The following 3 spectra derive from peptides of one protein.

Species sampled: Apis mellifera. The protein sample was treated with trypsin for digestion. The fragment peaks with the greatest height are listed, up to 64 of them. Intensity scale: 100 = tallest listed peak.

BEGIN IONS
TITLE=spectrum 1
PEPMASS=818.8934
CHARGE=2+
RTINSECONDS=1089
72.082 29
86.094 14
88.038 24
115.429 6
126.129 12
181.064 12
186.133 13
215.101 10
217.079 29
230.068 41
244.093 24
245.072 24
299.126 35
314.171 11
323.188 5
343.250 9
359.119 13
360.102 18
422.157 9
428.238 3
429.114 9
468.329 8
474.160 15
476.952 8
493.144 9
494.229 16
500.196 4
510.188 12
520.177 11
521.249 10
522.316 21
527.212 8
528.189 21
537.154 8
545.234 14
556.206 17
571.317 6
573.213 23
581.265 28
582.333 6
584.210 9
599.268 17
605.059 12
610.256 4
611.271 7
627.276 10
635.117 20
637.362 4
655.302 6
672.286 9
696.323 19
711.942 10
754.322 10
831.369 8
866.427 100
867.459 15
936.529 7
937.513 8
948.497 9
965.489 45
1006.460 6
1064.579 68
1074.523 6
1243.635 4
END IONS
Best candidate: DEDNVVVGIDGSVYR
Est. probability: 0.99
Lower-ranked matches: none
Peak annotations: 696.323 y6 | 866.427 y8 | 965.489 y9 | 1064.579 y10 | 582.333 y11++ | 245.072 b2 | 360.102 b3 | 474.160 b4 | 573.213 b5 | 672.286 b6 | 948.497 y9-NH3 | 556.206 b5-NH3 | 754.322 b7-NH3 | 88.038 a1 | 217.079 a2 | 359.119 internal EDN | 72.082 Imm-V | 86.094 Imm-L/I

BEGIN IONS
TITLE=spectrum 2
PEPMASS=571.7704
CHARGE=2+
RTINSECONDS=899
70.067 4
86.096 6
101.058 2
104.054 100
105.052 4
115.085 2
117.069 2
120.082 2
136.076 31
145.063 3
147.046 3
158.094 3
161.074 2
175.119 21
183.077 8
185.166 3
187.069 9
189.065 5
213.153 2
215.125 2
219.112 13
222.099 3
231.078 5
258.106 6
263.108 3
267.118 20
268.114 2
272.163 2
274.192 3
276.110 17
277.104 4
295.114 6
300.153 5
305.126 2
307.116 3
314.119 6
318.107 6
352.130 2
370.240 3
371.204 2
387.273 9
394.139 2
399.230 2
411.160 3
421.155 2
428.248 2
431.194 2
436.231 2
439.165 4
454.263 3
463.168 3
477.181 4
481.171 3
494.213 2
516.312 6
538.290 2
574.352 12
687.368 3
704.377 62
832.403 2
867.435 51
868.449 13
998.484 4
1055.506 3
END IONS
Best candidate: SGMYMGELVR
Est. probability: 0.99
Lower-ranked matches: none
Peak annotations: 175.119 y1 | 274.192 y2 | 387.273 y3 | 516.312 y4 | 704.377 y6 | 867.435 y7 | 998.484 y8 | 1055.506 y9 | 145.063 b2 | 276.110 b3 | 439.165 b4 | 158.094 y1-NH3 | 370.240 y3-NH3 | 687.368 y6-NH3 | 421.155 b4-H2O | 117.069 a2 | 187.069 internal GE | 267.118 internal MY-CO | 295.114 internal MY | 300.153 internal GEL | 352.130 internal GMY | 399.230 internal GELV | 431.194 internal MGEL | 481.171 internal YMGE | 86.096 Imm-L/I | 104.054 Imm-M | 136.076 Imm-Y | 868.449 y7 iso1

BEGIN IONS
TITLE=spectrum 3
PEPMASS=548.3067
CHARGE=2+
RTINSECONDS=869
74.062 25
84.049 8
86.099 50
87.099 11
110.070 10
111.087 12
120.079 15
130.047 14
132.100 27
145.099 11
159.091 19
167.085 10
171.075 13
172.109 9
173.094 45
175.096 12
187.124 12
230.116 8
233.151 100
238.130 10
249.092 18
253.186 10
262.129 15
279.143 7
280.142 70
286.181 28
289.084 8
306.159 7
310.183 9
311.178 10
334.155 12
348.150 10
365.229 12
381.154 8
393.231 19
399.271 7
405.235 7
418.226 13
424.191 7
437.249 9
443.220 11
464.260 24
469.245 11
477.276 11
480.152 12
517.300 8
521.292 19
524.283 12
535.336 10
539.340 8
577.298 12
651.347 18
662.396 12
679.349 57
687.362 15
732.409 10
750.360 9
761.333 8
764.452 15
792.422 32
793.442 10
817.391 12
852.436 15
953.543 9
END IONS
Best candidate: AAHLASAGIATL
Est. probability: 0.90
Lower-ranked matches: none
Peak annotations: 132.100 y1 | 233.151 y2 | 953.543 y10 | 477.276 y10++ | 280.142 b3 | 393.231 b4 | 464.260 b5 | 679.349 b8 | 792.422 b9 | 286.181 y3-H2O | 399.271 y4-H2O | 262.129 b3-H2O | 365.229 a4 | 764.452 a9 | 145.099 internal AT-CO | 173.094 internal AT | 230.116 internal ASA | 74.062 Imm-T | 86.099 Imm-L/I | 110.070 Imm-H

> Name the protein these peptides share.
Phosphotransferase (LOC551005, A0A7M7LLV0).

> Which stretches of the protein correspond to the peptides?
SGMYMGELVR (320-329), AAHLASAGIATL (406-417), DEDNVVVGIDGSVYR (422-436).

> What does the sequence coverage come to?
The peptides include 37 of the 481 residues of the protein (8%).